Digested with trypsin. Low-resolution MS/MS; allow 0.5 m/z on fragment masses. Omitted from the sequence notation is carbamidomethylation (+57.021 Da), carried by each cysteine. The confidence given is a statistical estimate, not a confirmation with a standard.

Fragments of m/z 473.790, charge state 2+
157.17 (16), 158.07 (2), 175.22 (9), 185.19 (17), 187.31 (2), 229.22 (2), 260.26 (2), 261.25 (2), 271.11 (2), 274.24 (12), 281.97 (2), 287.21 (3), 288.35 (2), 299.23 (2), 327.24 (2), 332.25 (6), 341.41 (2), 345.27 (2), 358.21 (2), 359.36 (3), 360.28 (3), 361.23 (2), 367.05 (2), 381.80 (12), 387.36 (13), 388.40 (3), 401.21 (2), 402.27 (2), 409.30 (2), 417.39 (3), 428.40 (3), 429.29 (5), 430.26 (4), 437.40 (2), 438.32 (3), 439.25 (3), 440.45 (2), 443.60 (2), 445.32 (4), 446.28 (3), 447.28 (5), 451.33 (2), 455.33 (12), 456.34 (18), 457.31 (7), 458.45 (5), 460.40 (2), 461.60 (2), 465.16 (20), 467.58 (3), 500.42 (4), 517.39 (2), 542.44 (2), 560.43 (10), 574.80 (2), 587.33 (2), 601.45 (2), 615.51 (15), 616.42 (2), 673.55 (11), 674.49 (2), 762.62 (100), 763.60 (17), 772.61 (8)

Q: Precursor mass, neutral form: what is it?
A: Evaluating 2 × (m/z − 1.00728) gives 945.565 Da.

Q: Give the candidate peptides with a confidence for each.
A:
1) ALFDLLVR [0.99]

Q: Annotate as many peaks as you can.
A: {"y1-H2O or a2": 157.17, "y1": 175.22, "b2": 185.19, "y2": 274.24, "b3": 332.25, "y6 2+": 381.80, "y3": 387.36, "y3 M+1": 388.40, "b4-H2O": 429.29, "y7 2+": 438.32, "b4": 447.28, "prec-H2O 2+": 465.16, "y4": 500.42, "b5": 560.43, "y5": 615.51, "y5 M+1": 616.42, "b6": 673.55, "b6 M+1": 674.49, "y6": 762.62, "y6 M+1": 763.60, "b7": 772.61}

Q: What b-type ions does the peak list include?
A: b2, b3, b4, b5, b6 and b7.

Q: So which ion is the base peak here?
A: Assignment for m/z 762.62: y6, i.e. the last 6 residues (FDLLVR), charge 1+.

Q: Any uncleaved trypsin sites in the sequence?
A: There are none.